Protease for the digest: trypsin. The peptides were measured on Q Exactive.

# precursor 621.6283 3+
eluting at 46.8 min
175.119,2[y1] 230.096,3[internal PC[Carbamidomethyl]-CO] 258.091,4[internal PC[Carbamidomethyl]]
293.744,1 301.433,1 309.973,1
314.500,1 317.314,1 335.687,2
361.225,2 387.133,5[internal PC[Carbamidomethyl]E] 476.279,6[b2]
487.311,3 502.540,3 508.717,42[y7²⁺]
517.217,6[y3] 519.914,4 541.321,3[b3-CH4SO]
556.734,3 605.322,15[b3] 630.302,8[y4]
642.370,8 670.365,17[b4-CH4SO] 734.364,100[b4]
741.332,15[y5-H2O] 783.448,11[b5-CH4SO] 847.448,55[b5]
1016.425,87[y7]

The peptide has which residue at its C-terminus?
Residue: arginine (R).

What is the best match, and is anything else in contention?
1. [TMT6plex]-VM[Oxidation]EEIPC[Carbamidomethyl]EIY[Phospho]VR (99%)

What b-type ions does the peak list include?
b2, b3, b4 and b5.